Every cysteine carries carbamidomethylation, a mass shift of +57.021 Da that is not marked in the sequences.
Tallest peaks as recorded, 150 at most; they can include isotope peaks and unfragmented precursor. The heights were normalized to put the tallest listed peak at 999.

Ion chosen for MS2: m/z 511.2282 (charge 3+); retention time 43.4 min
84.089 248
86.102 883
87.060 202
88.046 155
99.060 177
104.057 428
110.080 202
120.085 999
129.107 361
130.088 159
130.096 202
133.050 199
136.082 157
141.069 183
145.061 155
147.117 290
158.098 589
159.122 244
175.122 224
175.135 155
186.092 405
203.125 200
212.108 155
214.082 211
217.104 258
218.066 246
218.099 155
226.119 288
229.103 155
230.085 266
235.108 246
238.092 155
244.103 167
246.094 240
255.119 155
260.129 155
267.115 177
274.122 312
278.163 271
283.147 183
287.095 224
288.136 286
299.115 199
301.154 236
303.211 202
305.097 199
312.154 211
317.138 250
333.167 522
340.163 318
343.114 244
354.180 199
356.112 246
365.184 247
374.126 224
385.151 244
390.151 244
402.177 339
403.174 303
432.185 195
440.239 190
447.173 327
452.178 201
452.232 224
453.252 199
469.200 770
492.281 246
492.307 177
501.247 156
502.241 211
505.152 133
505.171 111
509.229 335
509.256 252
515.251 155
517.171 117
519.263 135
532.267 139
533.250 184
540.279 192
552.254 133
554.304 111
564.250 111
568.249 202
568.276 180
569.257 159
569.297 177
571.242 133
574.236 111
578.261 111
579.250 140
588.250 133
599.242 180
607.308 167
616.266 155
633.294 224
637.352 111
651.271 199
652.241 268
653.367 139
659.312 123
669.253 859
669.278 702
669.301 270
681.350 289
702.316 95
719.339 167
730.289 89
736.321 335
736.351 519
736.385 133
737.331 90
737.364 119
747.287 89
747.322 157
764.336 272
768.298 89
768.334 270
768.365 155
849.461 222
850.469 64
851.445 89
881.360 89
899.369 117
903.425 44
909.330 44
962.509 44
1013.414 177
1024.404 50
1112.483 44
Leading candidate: NAFSVNMVCGSSMK
Conf.: 99%
Not ruled out: none found
Modifications: only the fixed ones; Chemical formula: C62H102N18O21S3; Cleavages seen: 12 of 13; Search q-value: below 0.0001; Precursor neutral mass: 1530.663 Da; Residues whose order the peaks leave open: N1-A2
Fragment annotation:
147.117 y1
278.163 y2
365.184 y3
452.232 y4
509.229 y5
255.119 y5^2
669.278 y6
768.334 y7
899.369 y8
1013.414 y9
1112.483 y10
186.092 b2
333.167 b3
519.263 b5
633.294 b6
764.336 b7
130.088 y1-NH3
218.099 y4-NH3^2
651.271 y6-H2O
652.241 y6-NH3
881.360 y8-H2O
402.177 b4-H2O
403.174 b4-NH3
501.247 b5-H2O
502.241 b5-NH3
616.266 b6-NH3
747.322 b7-NH3
158.098 a2
736.351 a7
301.154 internal-SVN
432.185 internal-SVNM
737.364 a7+i

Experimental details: The sample: organism: Helicobacter pylori. The digest was prepared with trypsin.